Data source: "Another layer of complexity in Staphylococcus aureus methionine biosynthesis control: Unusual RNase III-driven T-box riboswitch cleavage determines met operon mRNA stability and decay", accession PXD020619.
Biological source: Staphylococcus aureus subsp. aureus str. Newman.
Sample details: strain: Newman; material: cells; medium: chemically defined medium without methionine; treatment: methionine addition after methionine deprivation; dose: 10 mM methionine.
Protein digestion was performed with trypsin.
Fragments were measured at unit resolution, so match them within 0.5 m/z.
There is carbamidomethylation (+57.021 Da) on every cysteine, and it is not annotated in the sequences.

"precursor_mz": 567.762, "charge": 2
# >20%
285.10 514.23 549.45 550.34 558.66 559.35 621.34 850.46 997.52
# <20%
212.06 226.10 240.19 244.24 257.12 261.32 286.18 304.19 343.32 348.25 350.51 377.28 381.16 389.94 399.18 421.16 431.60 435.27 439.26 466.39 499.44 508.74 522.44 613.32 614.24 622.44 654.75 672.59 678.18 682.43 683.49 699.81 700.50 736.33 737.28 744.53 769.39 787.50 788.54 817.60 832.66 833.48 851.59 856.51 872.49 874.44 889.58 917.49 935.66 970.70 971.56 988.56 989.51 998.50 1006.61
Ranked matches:
1) HFNDVSSSNK	99%
Elemental formula: C47H71N15O18; Matched intensity: 65%; Bond coverage: 9 of 9; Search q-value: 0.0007; Protein match: Isochorismatase family protein (NWMN_2544, A0A0H3KAV1); Residues: 54-63; Taxon: Staphylococcus aureus; Observed mass: 1133.509 Da
Ions assigned:
  558.66 precursor-H2O++
  850.46 y8
  997.52 y9
  285.10 b2
  621.34 y6
  514.23 b4
  736.33 y7
  522.44 y5
  257.12 a2
  613.32 b5
  381.16 b3-H2O
  499.44 y9++
  851.59 y8 isotope
  435.27 y4
  988.56 b9
  700.50 b6
  998.50 y9 isotope
  682.43 b6-H2O
  833.48 y8-NH3
  874.44 b8
  787.50 b7
  769.39 b7-H2O
  399.18 b3
  737.28 y7 isotope
  614.24 b5 isotope
  348.25 y3
  261.32 y2
  244.24 y2-NH3
  683.49 b6-H2O isotope
  622.44 y6 isotope